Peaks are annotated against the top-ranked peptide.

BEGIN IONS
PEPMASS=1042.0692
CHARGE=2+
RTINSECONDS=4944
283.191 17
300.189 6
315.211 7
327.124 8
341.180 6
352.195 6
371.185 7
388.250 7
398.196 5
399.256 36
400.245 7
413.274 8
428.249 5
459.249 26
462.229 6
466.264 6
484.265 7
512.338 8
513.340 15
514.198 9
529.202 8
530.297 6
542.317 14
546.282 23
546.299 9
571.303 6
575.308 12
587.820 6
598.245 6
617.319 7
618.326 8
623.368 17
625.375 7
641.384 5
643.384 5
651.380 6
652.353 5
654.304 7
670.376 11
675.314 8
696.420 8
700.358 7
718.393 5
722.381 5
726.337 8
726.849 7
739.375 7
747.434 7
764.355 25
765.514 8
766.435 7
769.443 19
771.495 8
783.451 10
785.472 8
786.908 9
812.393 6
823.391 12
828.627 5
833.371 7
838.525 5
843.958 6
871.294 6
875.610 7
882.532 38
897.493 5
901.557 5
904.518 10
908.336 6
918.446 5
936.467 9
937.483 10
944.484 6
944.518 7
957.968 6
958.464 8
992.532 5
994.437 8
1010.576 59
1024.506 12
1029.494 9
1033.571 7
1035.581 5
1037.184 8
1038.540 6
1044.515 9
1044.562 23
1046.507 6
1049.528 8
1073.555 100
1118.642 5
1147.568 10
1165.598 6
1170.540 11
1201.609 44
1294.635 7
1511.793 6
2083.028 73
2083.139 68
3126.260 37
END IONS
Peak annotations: y(5) 459.249; y(6) 546.282; y(7) 617.319; y(8) 764.355; y(11) 1073.555; y(12) 1201.609; y(19)²⁺ 992.532; b(3) 300.189; b(4) 399.256; b(5) 512.338; b(6) 641.384; b(7) 769.443; b(9) 1010.576; y(8)-CH4SO 700.358; b(6)-H2O 623.368; int SLVL 413.274
Candidate sequences:
- VSLVLEQLQPLVM(ox)ASPGSAK 0.99
Modified residues: oxidation on M13
Elemental formula: C92H159N23O29S
Precursor mass error: -7.5 ppm
Backbone bonds with an ion: 12 of 19
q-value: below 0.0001
Source protein: Cingulin (CGN, F1MYN2)
Neutral mass: 2082.124 Da
Order taken from the database: S2-L3, P10-V12, P16-K20
Likely also present: AVIGSTYMLTQDEVLWEK (2+), giving b(5) 428.249; y(3) 462.229; b(8) 823.391; y(7) 918.446; y(8) 1046.507

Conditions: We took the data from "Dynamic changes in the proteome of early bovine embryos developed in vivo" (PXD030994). Sample from Bos taurus. Embryo pools lysed, reduced, alkylated and Trypsin/LysC digested with PreOmics iST kit; one embryo-equivalent (~300 ng) on Aurora C18 nanoLC column, 120 min gradient, timsTOF Pro DDA-PASEF; spectral counting quantification. Sample details: strain: Holstein (donor dams); material: pooled embryos; setting: developed in vivo; time: blastocyst. Proteins were cut into peptides with trypsin. Acquisition instrument: timsTOF Pro.